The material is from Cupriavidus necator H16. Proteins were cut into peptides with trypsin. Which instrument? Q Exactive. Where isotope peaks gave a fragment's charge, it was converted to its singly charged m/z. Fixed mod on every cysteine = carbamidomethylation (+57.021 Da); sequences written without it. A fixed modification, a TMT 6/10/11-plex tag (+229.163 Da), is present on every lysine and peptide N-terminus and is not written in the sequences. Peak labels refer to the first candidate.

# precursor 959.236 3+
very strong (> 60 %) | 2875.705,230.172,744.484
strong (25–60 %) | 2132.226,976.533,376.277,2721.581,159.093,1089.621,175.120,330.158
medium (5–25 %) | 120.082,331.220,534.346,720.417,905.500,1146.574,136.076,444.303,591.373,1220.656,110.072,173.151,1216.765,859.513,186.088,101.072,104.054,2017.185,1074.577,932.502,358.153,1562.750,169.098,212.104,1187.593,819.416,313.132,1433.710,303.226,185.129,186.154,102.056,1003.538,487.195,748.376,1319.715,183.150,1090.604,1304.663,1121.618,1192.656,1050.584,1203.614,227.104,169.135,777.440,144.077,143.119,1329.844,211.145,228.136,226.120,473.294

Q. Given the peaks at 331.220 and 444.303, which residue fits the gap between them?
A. gap=113.083; residue=leucine or isoleucine (L/I); residue mass=113.084

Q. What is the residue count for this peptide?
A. The peptide is 20 residues long.

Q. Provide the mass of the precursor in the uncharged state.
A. The expression (m/z − 1.00728) × 3 evaluates to 2874.686 Da.

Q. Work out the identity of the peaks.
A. 376.28: y1; 534.35: y3; 744.48: y5; 859.51: y6; 1216.77: y7; 1329.84: y8; 331.22: b1; 444.30: b2; 591.37: b3; 720.42: b4; 777.44: b5; 905.50: b6; 976.53: b7; 1089.62: b8; 1220.66: b9; 1319.72: b10; 2017.19: b14; 2132.23: b15; 303.23: a1; 1192.66: a9; 2875.71: p; 183.15: int. PI-CO; 185.13: int. AL; 186.09: int. GQ; 211.15: int. PI; 228.14: int. VQ; 473.29: int. KD; 101.07: immonium Q; 102.06: immonium E; 104.05: immonium M; 120.08: immonium F; 230.17: whole tag

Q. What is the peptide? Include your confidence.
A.
1. TLFEGQALMVQVIKDPIGTK | 0.99

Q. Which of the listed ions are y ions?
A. y1, y3, y5, y6, y7 and y8.